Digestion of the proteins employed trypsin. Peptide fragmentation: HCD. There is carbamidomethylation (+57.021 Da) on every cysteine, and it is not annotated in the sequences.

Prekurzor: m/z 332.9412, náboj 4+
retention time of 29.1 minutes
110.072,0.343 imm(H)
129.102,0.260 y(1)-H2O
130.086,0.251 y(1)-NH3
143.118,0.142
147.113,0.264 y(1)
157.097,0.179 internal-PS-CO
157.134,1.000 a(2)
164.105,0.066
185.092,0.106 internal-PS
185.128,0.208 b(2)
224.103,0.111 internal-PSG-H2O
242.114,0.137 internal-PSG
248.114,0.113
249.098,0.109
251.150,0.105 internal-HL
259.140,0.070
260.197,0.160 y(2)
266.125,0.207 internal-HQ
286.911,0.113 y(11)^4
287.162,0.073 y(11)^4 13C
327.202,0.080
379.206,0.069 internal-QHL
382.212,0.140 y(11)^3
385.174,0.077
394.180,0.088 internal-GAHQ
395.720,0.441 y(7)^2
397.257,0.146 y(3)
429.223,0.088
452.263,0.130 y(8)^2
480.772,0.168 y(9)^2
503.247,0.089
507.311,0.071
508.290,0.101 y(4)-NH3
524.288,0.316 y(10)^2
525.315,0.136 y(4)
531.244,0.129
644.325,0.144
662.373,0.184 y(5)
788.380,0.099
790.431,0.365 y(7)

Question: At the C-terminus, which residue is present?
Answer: Lysine, K.

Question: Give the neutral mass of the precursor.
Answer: 1327.736 Da, the result of (m/z minus 1.00728) times 4.

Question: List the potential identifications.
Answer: ALPSGIGAHQHLK
ID confidence: 99%